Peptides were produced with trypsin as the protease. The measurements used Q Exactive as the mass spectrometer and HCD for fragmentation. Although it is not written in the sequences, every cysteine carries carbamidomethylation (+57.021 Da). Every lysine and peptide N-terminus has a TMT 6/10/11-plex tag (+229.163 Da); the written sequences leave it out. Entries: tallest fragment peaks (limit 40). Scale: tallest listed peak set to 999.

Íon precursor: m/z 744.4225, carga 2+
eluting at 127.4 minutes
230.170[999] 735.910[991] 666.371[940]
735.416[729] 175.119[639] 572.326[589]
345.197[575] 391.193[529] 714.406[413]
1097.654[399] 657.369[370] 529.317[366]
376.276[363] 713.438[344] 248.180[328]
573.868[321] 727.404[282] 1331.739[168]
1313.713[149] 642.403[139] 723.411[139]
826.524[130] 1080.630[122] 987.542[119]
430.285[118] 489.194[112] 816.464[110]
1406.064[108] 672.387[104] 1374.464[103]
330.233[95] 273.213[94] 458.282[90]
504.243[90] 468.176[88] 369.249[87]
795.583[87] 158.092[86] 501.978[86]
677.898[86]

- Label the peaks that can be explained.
  158.092: y1-17 | 175.119: y1 | 230.170: whole tag | 345.197: b1 | 369.249: int(LALA) | 391.193: y3 | 430.285: a2 | 458.282: b2 | 489.194: y4-17 | 529.317: b3 | 572.326: y10^2+ | 642.403: b4 | 657.369: b10^2+ | 713.438: b5 | 735.416: precursor-18^2+ | 735.910: precursor-17^2+ | 826.524: b6 | 1080.630: b8-17 | 1097.654: b8 | 1313.713: b10

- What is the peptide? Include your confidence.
  DLALAIRDSER
Reliability: 99%

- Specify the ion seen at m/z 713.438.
  m/z 713.438, ion b5, the first 5 residues (DLALA), charge 1+.

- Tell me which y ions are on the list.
  y1, y3 and y10.

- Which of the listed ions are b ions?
  b1, b2, b3, b4, b5, b6, b8 and b10.